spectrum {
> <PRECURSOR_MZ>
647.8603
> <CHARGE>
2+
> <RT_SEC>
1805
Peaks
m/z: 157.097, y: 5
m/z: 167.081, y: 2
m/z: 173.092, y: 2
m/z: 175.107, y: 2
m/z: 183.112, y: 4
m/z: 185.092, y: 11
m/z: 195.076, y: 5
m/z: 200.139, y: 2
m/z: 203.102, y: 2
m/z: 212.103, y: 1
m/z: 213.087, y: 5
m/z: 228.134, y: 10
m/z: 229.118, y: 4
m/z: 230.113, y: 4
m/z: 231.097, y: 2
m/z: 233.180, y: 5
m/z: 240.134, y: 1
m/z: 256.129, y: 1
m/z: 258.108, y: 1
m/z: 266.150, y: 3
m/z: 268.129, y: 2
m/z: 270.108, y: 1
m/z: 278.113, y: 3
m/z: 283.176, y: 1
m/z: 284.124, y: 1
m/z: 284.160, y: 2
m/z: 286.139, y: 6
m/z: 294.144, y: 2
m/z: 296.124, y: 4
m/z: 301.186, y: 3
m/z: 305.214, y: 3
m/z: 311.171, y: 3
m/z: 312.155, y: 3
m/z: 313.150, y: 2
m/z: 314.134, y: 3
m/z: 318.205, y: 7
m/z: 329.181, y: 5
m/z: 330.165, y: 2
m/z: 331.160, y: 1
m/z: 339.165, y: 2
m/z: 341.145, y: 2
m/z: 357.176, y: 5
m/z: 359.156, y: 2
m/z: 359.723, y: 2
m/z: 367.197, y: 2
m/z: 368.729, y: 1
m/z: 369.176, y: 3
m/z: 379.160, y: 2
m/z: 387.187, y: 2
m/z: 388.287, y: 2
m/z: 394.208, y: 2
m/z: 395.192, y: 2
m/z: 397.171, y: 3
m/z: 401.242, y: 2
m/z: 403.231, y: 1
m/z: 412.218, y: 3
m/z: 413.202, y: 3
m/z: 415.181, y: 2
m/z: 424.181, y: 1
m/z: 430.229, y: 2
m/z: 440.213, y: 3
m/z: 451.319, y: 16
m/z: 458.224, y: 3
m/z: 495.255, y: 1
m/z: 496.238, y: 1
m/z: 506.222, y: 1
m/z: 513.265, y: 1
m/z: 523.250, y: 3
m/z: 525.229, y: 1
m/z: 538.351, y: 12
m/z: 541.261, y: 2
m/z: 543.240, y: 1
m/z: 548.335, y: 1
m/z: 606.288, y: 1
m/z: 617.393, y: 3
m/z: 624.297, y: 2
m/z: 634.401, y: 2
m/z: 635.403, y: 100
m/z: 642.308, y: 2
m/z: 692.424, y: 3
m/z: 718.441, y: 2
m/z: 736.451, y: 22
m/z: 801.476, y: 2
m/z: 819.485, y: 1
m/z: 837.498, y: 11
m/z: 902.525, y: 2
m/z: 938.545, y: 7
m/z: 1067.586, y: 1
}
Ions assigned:
635.403: y3
736.451: y4
451.319: y1
538.351: y2
837.498: y5
185.092: internal PS
228.134: b3
938.545: y6
286.139: internal GVE
213.087: internal ET-18
357.176: b4
329.181: a4
157.097: internal GV
229.118: internal VE
440.213: b5-18
617.393: y3-18
458.224: b5
305.214: cleaved tag
312.155: internal VET-18
231.097: internal ET
268.129: internal GVE-18
203.102: internal TT
642.308: b7-18
167.081: internal PS-18
541.261: b6-18
718.441: y4-18
387.187: internal GVET
430.229: a5
175.107: internal TT-28
339.165: b4-18
200.139: a3
330.165: internal VET
1067.586: y7
819.485: y5-18
Putative IDs:
- AGVETTTPSK(tmtpro) (confidence 99%)
Molecular formula: C49[13C]7H96N12[15N]2O20
Monoisotopic mass: 1293.7101 Da
Mass error: -3.1 ppm
Matched intensity: 68%
Bond coverage: 7 of 9
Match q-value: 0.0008
Neutral mass: 1293.706 Da
Order taken from the database: A1-V3

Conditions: The sample analysed here came from Homo sapiens. Enzyme used for proteolysis: trypsin. Fragment spectra were generated by HCD and measured on Orbitrap Exploris 480.